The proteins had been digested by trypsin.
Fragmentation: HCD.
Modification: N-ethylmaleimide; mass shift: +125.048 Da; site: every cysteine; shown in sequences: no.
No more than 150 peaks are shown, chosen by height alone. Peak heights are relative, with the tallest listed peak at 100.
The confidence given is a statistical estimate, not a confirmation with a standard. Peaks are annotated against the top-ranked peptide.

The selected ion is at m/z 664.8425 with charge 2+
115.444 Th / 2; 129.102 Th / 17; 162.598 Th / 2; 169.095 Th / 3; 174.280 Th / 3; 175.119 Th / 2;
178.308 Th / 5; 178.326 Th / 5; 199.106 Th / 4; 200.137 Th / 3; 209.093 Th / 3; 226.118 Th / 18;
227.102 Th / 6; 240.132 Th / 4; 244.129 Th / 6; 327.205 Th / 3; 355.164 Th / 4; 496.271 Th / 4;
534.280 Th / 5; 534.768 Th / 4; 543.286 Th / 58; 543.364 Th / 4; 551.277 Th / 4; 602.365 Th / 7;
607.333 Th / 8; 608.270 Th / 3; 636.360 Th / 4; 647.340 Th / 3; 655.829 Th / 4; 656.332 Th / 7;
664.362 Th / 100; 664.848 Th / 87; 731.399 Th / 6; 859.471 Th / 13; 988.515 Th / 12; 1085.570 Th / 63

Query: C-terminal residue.
Arginine (R)

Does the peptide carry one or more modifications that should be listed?
No, there is none to report.

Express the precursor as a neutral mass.
Multiplying (m/z − 1.00728) by 2 gives a neutral mass of 1327.670 Da.

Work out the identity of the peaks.
mz,ion
664.848,p++
1085.570,y9
543.286,y9++
226.118,b2-H2O
859.471,y7
988.515,y8
607.333,y10++
656.332,p-NH3++
602.365,y5
731.399,y6
244.129,b2
227.102,b2-NH3
534.280,y9-H2O++
534.768,y9-NH3++
355.164,b6-H2O++
655.829,p-H2O++
175.119,y1

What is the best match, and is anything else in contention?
{"DKPEQESNILR": "high"}

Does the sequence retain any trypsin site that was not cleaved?
No.

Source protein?
CBF/Mak21 family-domain containing protein (AAT19DRAFT_12600, A0A2T0AGQ8, Rhodotorula toruloides), residues 439 to 449 (shared; other genes: 3).

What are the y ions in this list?
y1, y5, y6, y7, y8, y9 and y10.